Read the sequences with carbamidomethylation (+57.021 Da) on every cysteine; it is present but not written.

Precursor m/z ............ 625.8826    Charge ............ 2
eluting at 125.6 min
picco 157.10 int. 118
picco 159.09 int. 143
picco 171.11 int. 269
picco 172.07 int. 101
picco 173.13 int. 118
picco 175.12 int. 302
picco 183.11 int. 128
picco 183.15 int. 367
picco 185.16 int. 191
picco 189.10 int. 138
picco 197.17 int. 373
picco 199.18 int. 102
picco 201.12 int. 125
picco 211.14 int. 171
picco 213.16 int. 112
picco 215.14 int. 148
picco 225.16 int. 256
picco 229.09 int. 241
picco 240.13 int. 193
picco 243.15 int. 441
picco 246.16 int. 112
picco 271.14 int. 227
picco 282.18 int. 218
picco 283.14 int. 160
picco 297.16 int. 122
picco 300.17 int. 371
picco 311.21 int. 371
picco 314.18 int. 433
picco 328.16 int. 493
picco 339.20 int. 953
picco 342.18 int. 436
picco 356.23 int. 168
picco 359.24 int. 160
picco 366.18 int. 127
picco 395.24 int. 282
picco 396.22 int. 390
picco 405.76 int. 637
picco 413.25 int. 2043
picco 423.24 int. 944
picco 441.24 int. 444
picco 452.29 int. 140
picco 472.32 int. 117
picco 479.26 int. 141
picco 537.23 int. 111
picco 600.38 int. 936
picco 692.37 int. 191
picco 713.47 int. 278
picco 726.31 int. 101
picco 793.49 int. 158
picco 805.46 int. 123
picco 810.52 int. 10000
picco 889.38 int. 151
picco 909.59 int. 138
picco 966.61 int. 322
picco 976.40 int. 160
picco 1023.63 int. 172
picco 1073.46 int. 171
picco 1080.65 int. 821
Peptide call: GLGGGVPIGAILAR
Assignment confidence: near certain, 99%
Other candidates: none close
Precursor mass error: -0.0 ppm; Cleavages seen: 11 of 13; Neutral mass: 1249.751 Da; Residues whose order the peaks leave open: G1-L2, G9-A10
Fragment matches:
picco 157.10 int. 118 <int. GV>
picco 159.09 int. 143 <?>
picco 171.11 int. 269 <b2>
picco 172.07 int. 101 <int. GGG>
picco 173.13 int. 118 <?>
picco 175.12 int. 302 <y1>
picco 183.11 int. 128 <?>
picco 183.15 int. 367 <int. PI-CO>
picco 185.16 int. 191 <?>
picco 189.10 int. 138 <?>
picco 197.17 int. 373 <?>
picco 199.18 int. 102 <?>
picco 201.12 int. 125 <?>
picco 211.14 int. 171 <int. PI>
picco 213.16 int. 112 <?>
picco 215.14 int. 148 <?>
picco 225.16 int. 256 <?>
picco 229.09 int. 241 <?>
picco 240.13 int. 193 <?>
picco 243.15 int. 441 <?>
picco 246.16 int. 112 <y2>
picco 271.14 int. 227 <int. GGGV>
picco 282.18 int. 218 <?>
picco 283.14 int. 160 <?>
picco 297.16 int. 122 <?>
picco 300.17 int. 371 <?>
picco 311.21 int. 371 <?>
picco 314.18 int. 433 <a5>
picco 328.16 int. 493 <?>
picco 339.20 int. 953 <int. PIGA>
picco 342.18 int. 436 <b5>
picco 356.23 int. 168 <?>
picco 359.24 int. 160 <y3>
picco 366.18 int. 127 <?>
picco 395.24 int. 282 <?>
picco 396.22 int. 390 <?>
picco 405.76 int. 637 <y8^2+>
picco 413.25 int. 2043 <a6>
picco 423.24 int. 944 <b6-H2O>
picco 441.24 int. 444 <b6>
picco 452.29 int. 140 <int. PIGAI>
picco 472.32 int. 117 <y4>
picco 479.26 int. 141 <?>
picco 537.23 int. 111 <?>
picco 600.38 int. 936 <y6>
picco 692.37 int. 191 <?>
picco 713.47 int. 278 <y7>
picco 726.31 int. 101 <?>
picco 793.49 int. 158 <y8-NH3>
picco 805.46 int. 123 <?>
picco 810.52 int. 10000 <y8>
picco 889.38 int. 151 <?>
picco 909.59 int. 138 <y9>
picco 966.61 int. 322 <y10>
picco 976.40 int. 160 <?>
picco 1023.63 int. 172 <y11>
picco 1073.46 int. 171 <?>
picco 1080.65 int. 821 <y12>

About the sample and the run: Origin (species): Aquifex aeolicus. Sample details: strain: VF5; material: cells; medium: SME mineral medium with thiosulfate under H2/CO2; time: late exponential phase; extract: total protein extract (5% SDS), S-Trap digestion. Digestion enzyme: trypsin. The instrument in this experiment was Q Exactive; ions were fragmented by HCD.